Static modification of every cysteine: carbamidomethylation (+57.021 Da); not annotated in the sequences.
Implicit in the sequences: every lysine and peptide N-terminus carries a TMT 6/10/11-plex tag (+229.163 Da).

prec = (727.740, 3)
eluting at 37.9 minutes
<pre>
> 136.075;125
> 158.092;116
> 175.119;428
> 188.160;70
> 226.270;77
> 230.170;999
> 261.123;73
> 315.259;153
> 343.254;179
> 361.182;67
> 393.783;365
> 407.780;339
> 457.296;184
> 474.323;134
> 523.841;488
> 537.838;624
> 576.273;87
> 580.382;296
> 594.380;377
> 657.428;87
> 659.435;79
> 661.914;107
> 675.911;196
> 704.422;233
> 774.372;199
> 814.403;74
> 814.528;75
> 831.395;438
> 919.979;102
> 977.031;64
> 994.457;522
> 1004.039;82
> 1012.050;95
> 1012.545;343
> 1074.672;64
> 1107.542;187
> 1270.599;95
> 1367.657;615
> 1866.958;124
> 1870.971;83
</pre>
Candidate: LNKPYIYGPTSQGER
Probability: 99%
Modifications: only the fixed ones
Intensity explained: 71%
Cleavages seen: 11 of 14
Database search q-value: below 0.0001
Source protein: General transcription and DNA repair factor IIH helicase/translocase subunit XPB (ERCC3, P19447)
Protein positions: 575-589
Neutral mass: 2180.198 Da
Interpreted peaks:
- imm(Y), 136.08
- y1-NH3, 158.09
- y1, 175.12
- intact tag, 230.17
- int(PY), 261.12
- a1, 315.26
- b1, 343.25
- y3, 361.18
- b3++, 407.78
- b2, 457.30
- b5++, 537.84
- y5, 576.27
- b6++, 594.38
- b7++, 675.91
- b8++, 704.42
- y7, 774.37
- y8, 831.40
- y14++, 919.98
- y9, 994.46
- b5, 1074.67
- y10, 1107.54
- y11, 1270.60
- y12, 1367.66

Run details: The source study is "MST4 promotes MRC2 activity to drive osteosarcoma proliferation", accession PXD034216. The sample originates from Homo sapiens. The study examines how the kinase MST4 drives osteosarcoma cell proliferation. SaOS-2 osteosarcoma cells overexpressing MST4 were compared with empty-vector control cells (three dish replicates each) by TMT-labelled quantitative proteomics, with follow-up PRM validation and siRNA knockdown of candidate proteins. The sample: strain: SaOS-2; material: osteosarcoma cells; tmt mix: MST4 overexpression and empty vector control, three replicates each. enzyme=trypsin. The fragmentation method was HCD, and the measurements were made on Orbitrap Fusion.